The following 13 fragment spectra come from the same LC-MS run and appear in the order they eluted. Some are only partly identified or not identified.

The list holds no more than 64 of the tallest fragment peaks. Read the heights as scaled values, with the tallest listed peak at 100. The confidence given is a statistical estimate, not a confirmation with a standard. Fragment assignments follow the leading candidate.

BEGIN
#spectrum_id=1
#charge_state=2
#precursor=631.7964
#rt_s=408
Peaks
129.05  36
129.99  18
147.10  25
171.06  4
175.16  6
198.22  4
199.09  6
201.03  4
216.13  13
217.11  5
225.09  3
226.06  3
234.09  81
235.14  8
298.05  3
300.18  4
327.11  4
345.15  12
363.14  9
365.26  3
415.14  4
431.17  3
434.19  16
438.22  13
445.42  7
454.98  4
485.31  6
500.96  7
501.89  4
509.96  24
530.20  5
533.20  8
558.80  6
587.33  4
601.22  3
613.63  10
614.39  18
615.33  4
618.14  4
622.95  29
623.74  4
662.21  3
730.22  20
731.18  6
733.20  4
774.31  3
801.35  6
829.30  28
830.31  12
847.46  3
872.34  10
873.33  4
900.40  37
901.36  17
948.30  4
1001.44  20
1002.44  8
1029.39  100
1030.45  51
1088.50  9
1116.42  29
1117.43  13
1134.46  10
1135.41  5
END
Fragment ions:
y1-H2O	129.05
y1	147.10
y2-H2O	216.13
y2	234.09
y3-H2O	345.15
y3	363.14
y4	434.19
y9^2	509.96
b4	530.20
y5	533.20
b5	601.22
prec-H2O^2	622.95
y6	662.21
b6	730.22
b6 M+1	731.18
a7	801.35
b7	829.30
b7 M+1	830.31
a8 or y8-NH3	872.34
b8	900.40
b8 M+1	901.36
y9-NH3 or a9	1001.44
b9	1029.39
b9 M+1	1030.45
b10	1116.42
b10 M+1	1117.43
Peptide call: [Formyl]-SEERAEVAESK, 75%; else S[Formyl]EERAEVAESK, 10%; else something else, 15%
The fragments leave the site open.

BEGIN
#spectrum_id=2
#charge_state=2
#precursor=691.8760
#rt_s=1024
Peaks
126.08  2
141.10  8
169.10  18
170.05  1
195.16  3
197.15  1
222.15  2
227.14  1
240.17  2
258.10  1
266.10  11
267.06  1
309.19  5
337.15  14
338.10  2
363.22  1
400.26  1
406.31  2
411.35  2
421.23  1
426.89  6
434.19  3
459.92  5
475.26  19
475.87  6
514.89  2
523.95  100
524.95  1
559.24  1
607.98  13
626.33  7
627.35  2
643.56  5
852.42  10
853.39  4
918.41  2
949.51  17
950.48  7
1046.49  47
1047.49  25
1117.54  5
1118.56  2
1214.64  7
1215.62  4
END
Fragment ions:
a2	141.10
b2	169.10
b3	266.10
a4	309.19
b4	337.15
y3	400.26
y7^2	426.89
b5	434.19
y8^2	475.26
y9^2	523.95
y11^2	607.98
y5	626.33
y5 M+1	627.35
y12^2	643.56
y7	852.42
y7 M+1	853.39
y8	949.51
y8 M+1	950.48
y9	1046.49
y9 M+1	1047.49
y10	1117.54
y10 M+1	1118.56
y11	1214.64
y11 M+1	1215.62
Peptide call: PAPAPPPEPERPK, 99%

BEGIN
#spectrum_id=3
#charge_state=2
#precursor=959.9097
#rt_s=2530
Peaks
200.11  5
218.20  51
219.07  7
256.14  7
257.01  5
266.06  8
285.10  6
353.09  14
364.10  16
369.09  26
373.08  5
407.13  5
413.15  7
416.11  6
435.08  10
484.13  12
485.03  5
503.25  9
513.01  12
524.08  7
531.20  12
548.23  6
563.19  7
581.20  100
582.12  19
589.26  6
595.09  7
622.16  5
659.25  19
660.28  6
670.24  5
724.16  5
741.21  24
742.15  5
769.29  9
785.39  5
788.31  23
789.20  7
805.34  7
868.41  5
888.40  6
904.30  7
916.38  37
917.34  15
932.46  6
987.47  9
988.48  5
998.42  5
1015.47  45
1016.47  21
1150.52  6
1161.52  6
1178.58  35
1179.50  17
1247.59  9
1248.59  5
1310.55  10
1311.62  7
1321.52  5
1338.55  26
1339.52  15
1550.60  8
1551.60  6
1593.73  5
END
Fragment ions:
y2-H2O	200.11
y2	218.20
y3	369.09
y4	484.13
y4 M+1	485.03
a4	503.25
b4	531.20
y5-H2O	563.19
y5	581.20
y5 M+1	582.12
b5	659.25
b5 M+1	660.28
y6-NH3	724.16
y6	741.21
y6 M+1	742.15
b6	788.31
b6 M+1	789.20
a7	888.40
y7	904.30
b7	916.38
b7 M+1	917.34
a8	987.47
b8-NH3	998.42
b8	1015.47
b8 M+1	1016.47
a9	1150.52
b9-NH3	1161.52
b9	1178.58
b9 M+1	1179.50
a10	1310.55
b10-NH3	1321.52
b10	1338.55
b10 M+1	1339.52
b12	1550.60
b12 M+1	1551.60
Peptide call: FVFHQEQVYC[Carbamidomethyl]PDC[Trioxidation]AK, 85%; else something else, 15%

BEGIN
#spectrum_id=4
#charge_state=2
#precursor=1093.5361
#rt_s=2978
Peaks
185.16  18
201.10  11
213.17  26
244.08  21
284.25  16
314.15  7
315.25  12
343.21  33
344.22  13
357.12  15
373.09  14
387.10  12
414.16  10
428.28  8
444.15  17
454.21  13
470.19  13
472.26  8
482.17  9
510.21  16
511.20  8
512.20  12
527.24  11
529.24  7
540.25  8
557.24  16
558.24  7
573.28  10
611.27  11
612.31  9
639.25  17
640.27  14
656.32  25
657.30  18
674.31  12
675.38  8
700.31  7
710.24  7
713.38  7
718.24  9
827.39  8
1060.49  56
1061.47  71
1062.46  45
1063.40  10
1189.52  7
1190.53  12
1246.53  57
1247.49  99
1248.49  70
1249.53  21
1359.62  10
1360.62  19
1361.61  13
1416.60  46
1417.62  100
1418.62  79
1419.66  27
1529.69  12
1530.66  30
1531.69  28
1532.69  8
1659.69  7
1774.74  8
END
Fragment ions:
a2	185.16
b2	213.17
b3	284.25
y3	343.21
y4-H2O	454.21
y4	472.26
b5-H2O	510.21
y5	573.28
b6-H2O	639.25
y6-H2O	656.32
y6	674.31
b8	827.39
y9	1060.49
y10	1189.52
y11	1246.53
y12	1359.62
y13	1416.60
y14	1529.69
Peptide call: VLAEN[Deamidated]EIGIGEPC[Carbamidomethyl]ETTEPVK, 65%; else VLAENEIGIGEPC[Carbamidomethyl]ETTEPVK with an M+1 precursor, 10%; else something else, 25%
The 1 Da shift has two readings: isotope or deamidation.

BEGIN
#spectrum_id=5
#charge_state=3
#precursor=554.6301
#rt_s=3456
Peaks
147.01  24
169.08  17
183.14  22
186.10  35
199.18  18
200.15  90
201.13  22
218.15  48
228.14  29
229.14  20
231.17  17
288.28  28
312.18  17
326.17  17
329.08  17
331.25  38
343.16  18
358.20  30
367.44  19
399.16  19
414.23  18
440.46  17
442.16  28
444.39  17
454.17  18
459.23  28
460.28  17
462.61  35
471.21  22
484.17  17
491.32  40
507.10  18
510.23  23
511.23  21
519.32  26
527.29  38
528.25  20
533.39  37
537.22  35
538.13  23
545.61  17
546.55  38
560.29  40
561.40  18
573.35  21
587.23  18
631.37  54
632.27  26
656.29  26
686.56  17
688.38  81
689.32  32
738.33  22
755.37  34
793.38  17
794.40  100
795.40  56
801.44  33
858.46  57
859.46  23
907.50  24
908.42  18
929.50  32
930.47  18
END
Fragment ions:
y1	147.01
b2-NH3	169.08
b2	186.10
y2-H2O	200.15
y2	218.15
y3	331.25
b4	399.16
y9^2	454.17
y5	459.23
b5-H2O	510.23
y6	560.29
y6 M+1	561.40
y7	631.37
b6	656.29
b7-NH3	738.33
b7	755.37
y8	794.40
y8 M+1	795.40
y9	907.50
Peptide call: GQNVQ[Deamidated]QVIYATGALAK, 65%; else GQNVQQ[Deamidated]VIYATGALAK, 20%; else something else, 15%
The fragments leave the site open.

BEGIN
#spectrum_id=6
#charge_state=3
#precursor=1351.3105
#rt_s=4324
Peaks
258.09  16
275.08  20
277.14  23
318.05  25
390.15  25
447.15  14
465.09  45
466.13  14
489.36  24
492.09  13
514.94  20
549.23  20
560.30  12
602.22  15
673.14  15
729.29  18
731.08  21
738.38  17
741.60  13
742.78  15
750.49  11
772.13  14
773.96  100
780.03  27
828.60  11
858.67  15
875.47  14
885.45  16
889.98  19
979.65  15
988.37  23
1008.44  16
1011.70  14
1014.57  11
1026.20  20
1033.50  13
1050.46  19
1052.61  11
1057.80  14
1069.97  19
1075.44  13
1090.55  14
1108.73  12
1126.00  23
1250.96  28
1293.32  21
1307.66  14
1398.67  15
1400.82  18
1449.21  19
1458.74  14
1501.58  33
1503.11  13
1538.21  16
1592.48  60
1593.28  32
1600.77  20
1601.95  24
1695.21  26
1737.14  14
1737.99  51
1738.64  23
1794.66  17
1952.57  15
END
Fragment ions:
y2-NH3	258.09
y2	275.08
b3-H2O	318.05
b4-H2O	447.15
b4	465.09
b4 M+1	466.13
y4	489.36
y5	602.22
y20^3	750.49
y18^2	1026.20
y9-NH3 or b10-NH3	1033.50
y9 or b10	1050.46
y19^2	1075.44
y11 or y23^2	1307.66
y25^2	1400.82
y26-H2O^2	1449.21
y27^2 or b28^2	1501.58
b30-H2O^2 or y29-H2O^2	1592.48
b30^2	1601.95
y32^2	1737.99
y33^2	1794.66
Peptide call: STFEISSVQASDEGN[Deamidated]YSVVVENSEGKQEAEFTLTIQK, 40%; else STFEISSVQASDEGNYSVVVEN[Deamidated]SEGKQEAEFTLTIQK, 20%; else STFEISSVQ[Deamidated]ASDEGNYSVVVENSEGKQEAEFTLTIQK, 10%; else STFEISSVQASDEGNYSVVVENSEGKQEAEFTLTIQK with an M+1 precursor, 5%; else something else, 25%

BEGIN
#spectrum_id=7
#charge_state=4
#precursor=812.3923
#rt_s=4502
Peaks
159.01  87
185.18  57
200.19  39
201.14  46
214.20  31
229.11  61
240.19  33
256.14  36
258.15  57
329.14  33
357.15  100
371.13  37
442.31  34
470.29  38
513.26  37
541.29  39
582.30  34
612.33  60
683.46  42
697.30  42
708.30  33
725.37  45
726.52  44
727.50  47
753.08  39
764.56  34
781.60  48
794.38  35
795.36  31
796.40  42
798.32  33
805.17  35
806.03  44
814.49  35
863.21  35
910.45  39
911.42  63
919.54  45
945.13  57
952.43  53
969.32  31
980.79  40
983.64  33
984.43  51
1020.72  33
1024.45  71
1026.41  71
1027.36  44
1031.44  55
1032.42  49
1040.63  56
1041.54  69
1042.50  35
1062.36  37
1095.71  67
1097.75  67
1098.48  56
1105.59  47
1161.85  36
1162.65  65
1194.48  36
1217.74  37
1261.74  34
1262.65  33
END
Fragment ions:
a2	201.14
b2	229.11
a3	329.14
b3	357.15
b4	470.29
b5	541.29
y4	582.30
b6	612.33
y5	697.30
b7	725.37
b8	796.40
y7	910.45
y15^2	919.54
y16^2	984.43
y8	1024.45
y18^2	1097.75
y10	1194.48
y21^2	1261.74
Peptide call: VEQIAAIAQELNELDYHDAVNVNDRC[Trioxidation]QK, 85%; else something else, 15%

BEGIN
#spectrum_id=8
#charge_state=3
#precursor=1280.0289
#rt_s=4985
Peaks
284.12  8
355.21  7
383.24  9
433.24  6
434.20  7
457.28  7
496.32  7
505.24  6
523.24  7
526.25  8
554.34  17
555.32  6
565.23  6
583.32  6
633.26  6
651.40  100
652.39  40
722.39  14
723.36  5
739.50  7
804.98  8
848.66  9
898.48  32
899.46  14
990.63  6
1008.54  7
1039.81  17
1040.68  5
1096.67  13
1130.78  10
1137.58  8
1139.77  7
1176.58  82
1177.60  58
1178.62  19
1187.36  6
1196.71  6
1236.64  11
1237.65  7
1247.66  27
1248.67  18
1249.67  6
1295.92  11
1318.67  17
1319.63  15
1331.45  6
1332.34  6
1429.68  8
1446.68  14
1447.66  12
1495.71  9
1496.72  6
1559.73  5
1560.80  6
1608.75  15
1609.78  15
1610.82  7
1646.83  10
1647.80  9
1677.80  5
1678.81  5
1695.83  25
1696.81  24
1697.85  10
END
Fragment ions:
b7-H2O^2	383.24
b3	433.24
y5	457.28
y6	554.34
y6 M+1	555.32
y7-H2O	633.26
y7	651.40
y7 M+1	652.39
y8	722.39
y8 M+1	723.36
b16^2	804.98
b17^2	848.66
b8	898.48
b8 M+1	899.46
y11	1008.54
b21^2	1039.81
b23-H2O^2	1130.78
b11	1137.58
b23^2	1139.77
y13	1176.58
y13 M+1	1177.60
b12	1236.64
b12 M+1	1237.65
y14	1247.66
y14 M+1	1248.67
b26^2	1295.92
y15	1318.67
b27^2	1331.45
y16-NH3	1429.68
y16	1446.68
y16 M+1	1447.66
b15	1495.71
b15 M+1	1496.72
y17	1559.73
y17 M+1	1560.80
b16	1608.75
b16 M+1	1609.78
y18	1646.83
y18 M+1	1647.80
b17-H2O	1677.80
b17	1695.83
b17 M+1	1696.81
Peptide call: YRLPPGVDPAAVTSALSPEGVLSIQAAPASAQAPPPAAAK with an M+1 precursor, 40%; else something else, 60%

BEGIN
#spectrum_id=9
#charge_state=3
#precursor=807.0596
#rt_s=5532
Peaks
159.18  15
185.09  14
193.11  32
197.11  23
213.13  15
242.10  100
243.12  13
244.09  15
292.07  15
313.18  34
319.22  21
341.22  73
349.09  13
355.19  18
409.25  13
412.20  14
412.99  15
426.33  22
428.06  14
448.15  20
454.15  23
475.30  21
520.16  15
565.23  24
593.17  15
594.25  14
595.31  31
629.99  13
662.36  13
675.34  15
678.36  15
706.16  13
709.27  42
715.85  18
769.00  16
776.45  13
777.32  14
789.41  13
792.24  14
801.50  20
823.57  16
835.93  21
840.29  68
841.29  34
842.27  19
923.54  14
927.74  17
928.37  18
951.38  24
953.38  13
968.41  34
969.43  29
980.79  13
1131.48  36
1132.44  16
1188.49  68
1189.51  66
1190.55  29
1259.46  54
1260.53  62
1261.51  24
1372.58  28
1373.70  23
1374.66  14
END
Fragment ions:
Imm-W	159.18
b3	242.10
a4	313.18
y3	319.22
b4	341.22
y6^2	355.19
a5	426.33
y4	448.15
b5	454.15
y5	595.31
y12-H2O^2	678.36
y6	709.27
y7	840.29
y7 M+1	841.29
y8-H2O	951.38
y8	969.43
y9	1132.44
y10	1189.51
y10 M+1	1190.55
y11	1260.53
y11 M+1	1261.51
Peptide call: GALVLGYEGWLAGYQ[Deamidated]MNFETAK, 70%; else GALVLGYEGWLAGYQMNFETAK with an M+1 precursor, 10%; else something else, 20%
The 1 Da shift has two readings: isotope or deamidation.

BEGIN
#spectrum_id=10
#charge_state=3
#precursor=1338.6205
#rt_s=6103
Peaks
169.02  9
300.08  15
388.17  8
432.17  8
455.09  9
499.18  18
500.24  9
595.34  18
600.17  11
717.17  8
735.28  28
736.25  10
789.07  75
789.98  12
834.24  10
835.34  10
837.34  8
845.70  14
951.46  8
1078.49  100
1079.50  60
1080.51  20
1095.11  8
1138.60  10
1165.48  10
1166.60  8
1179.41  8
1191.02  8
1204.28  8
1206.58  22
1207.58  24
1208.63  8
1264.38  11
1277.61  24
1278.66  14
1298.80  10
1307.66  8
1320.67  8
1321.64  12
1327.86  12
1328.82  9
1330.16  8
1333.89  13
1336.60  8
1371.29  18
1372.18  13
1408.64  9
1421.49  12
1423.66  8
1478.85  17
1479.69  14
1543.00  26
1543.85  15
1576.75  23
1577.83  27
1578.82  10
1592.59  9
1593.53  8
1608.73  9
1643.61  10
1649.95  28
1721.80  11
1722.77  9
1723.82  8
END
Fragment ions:
y3	432.17
b4	455.09
b5-H2O	600.17
b6	717.17
y6	735.28
y6 M+1	736.25
y14^2	789.07
y9	1078.49
y9 M+1	1079.50
y20^2	1095.11
y10	1206.58
y22^2	1207.58
y11	1277.61
y11 M+1	1278.66
y25^2	1327.86
y26^2	1371.29
y12	1408.64
y13	1479.69
y29^2	1543.00
y14	1576.75
y14 M+1	1577.83
y30^2	1592.59
Peptide call: DTC[Trioxidation]SYVNVEDVSGAISHLSLGEIPAMAQPFVSSEERK, 85%; else something else, 15%

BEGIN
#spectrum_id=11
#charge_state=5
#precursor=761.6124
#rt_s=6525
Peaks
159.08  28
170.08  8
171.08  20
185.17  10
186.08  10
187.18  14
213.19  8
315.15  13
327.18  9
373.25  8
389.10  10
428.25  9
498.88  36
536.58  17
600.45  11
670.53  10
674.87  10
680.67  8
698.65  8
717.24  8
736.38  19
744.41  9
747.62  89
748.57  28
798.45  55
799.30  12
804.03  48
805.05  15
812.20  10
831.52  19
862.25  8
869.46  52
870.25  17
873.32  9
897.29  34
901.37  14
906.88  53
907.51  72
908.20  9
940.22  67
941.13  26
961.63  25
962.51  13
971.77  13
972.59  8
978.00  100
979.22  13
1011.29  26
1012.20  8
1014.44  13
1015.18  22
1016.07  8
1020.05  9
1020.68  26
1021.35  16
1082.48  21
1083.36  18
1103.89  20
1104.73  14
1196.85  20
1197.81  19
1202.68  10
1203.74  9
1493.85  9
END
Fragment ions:
Imm-W	159.08
b2	171.08
b4	373.25
y11^2	670.53
y19^3 or a7	717.24
y20^3	736.38
y13^2	747.62
y21^3	798.45
y14^2	804.03
y22^3	831.52
y23^3	869.46
b8	873.32
y16^2	897.29
y24^3	906.88
y25^3	940.22
y17^2	961.63
y26^3	978.00
y18^2	1011.29
y28^3	1082.48
y20^2	1103.89
y21^2	1196.85
y10	1202.68
y10 M+1	1203.74
y13	1493.85
Peptide call: GLSDGEWQLVLNVWGKVEADIPGHGQEVLIRLFK with an M+1 precursor, 95%

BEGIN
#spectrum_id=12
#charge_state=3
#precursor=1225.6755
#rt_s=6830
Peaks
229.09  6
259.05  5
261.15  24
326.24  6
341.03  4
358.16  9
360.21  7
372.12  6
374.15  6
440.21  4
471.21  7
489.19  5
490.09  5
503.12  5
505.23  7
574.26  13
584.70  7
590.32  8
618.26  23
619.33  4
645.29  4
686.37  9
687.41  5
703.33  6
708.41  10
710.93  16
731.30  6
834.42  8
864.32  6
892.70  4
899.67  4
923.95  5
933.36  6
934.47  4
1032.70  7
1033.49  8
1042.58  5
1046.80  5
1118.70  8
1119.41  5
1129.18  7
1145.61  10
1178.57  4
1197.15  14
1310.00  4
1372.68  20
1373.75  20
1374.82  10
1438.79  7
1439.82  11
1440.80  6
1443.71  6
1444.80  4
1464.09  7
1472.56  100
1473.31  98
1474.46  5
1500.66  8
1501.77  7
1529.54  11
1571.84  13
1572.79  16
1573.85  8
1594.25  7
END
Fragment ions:
y2 or b2	261.15
b3	360.21
y3	374.15
b4-H2O	471.21
b4	489.19
y4	503.12
y5	574.26
a5	590.32
b5	618.26
b5 M+1	619.33
a6	703.33
b12-H2O^2	710.93
b6	731.30
y7	834.42
y8	933.36
y8 M+1	934.47
y9	1032.70
b18-H2O^2	1042.58
y21^2	1118.70
y13	1372.68
b12	1438.79
y14	1443.71
y14 M+1	1444.80
y27^2	1472.56
y15	1572.79
y15 M+1	1573.85
Peptide call: LFVEEIPVEIIRPPQDILEAPGADVVFLAELNK with an M+1 precursor, 55%; else LFVEEIPVEIIRPPQ[Deamidated]DILEAPGADVVFLAELNK, 30%; else something else, 15%

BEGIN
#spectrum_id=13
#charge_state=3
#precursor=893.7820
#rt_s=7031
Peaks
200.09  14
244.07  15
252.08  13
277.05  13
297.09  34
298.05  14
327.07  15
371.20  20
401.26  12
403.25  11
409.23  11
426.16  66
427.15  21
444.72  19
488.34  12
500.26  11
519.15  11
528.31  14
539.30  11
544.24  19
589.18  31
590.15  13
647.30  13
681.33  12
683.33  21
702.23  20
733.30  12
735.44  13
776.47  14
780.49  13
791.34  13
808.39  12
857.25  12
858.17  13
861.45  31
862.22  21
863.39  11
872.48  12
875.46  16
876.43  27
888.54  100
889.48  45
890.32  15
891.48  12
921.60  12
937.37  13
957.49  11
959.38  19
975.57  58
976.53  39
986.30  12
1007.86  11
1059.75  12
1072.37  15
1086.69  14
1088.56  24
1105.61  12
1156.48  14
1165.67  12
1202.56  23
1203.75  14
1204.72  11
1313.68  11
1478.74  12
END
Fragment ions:
b3	297.09
b4	426.16
b4 M+1	427.15
y8^2	444.72
y9^2	488.34
b5	589.18
b5 M+1	590.15
y5	647.30
b6	702.23
y7	791.34
y15^2	861.45
y8	888.54
y8 M+1	889.48
y9-H2O	957.49
b8	959.38
y9	975.57
y9 M+1	976.53
b9	1072.37
y10	1088.56
y11	1202.56
y11 M+1	1203.75
y12-H2O	1313.68
y13	1478.74
Peptide call: [Formyl]-GPNEYIQEIEFENLSPGSVIIFR, 85%; else something else, 15%

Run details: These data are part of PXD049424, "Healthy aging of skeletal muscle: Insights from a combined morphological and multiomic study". The sample was prepared from Homo sapiens. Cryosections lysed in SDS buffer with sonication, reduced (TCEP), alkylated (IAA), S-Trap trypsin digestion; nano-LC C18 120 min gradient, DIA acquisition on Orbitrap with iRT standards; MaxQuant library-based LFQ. The sample: material: skeletal muscle biopsy; clinical group: healthy (no neuromuscular disorder); extract: whole tissue protein lysate, tryptic digest. Digestion: trypsin. Note that the data were acquired on Orbitrap Fusion Lumos with HCD fragmentation. MS2 resolution: low (0.5 m/z tolerance).